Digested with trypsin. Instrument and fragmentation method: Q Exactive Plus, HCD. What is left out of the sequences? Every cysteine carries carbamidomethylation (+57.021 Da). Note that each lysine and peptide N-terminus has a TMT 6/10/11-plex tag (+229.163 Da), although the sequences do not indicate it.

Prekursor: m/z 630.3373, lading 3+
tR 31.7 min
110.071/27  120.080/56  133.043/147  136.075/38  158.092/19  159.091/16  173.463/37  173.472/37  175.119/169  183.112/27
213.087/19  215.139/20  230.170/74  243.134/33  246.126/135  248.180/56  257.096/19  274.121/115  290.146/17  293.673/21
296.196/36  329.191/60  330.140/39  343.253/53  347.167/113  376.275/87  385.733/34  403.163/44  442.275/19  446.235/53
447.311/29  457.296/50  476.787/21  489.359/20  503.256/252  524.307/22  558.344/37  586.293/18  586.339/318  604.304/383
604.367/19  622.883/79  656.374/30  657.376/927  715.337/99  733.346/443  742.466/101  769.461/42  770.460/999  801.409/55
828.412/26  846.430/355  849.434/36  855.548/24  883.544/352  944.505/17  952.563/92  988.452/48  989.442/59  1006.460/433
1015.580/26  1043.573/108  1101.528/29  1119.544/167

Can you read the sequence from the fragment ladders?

Precursor m/z 630.3373 at 3+ works out to 1887.990 Da neutral mass.

y series (read from the C-terminus; start 19.018, water plus a proton):
y1 175.119: +156.101 = R
y2 290.146: +115.027 = D
y3 347.167: +57.021 = G
y4 446.235: +99.068 = V
y5 503.256: +57.021 = G
y6 604.304: +101.048 = T
y7 733.346: +129.042 = E
y8 846.430: +113.084 = L/I
y9 1006.460: +160.030 = C(+57.02)
y10 1119.544: +113.084 = L/I
Remainder from the last y ion to MH+: 769.45 = residues left unassigned

Beginning at a proton (1.007), read the b ions from the N-terminus:
b1 343.253: +342.246 = L/I with the terminal +229.16
b2 457.296: +114.043 = N
b3 586.339: +129.043 = E
b4 657.376: +71.037 = A
b5 770.460: +113.084 = L/I
b6 883.544: +113.084 = L/I
b7 1043.573: +160.029 = C(+57.02)

It matches INEAIICLETGVGDR, which is 1887.993 Da by calculation. The mass differences alone cannot distinguish L from I.

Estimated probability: 99%
Marked peaks: 770.460 (b_5); 657.376 (b_4); 733.346 (y_7); 1006.460 (y_9); 604.304 (y_6); 846.430 (y_8); 883.544 (b_6); 586.339 (b_3); 503.256 (y_5); 175.119 (y_1); 1119.544 (y_10); 133.043 (imm. C(cam)); 246.126 (int. IC-CO); 274.121 (int. IC); 347.167 (y_3); 1043.573 (b_7); 742.466 (a_5); 715.337 (y_7-H2O); 230.170 (whole tag); 989.442 (y_9-NH3); 446.235 (y_4); 343.253 (b_1); 457.296 (b_2); 988.452 (y_9-H2O); 403.163 (int. CLE); 330.140 (y_3-NH3); 558.344 (a_3); 243.134 (int. LE); 1101.528 (y_10-H2O); 1015.580 (a_7); 828.412 (y_8-H2O); 855.548 (a_6); 215.139 (int. LE-CO); 158.092 (y_1-NH3); 586.293 (y_6-H2O); 290.146 (y_2)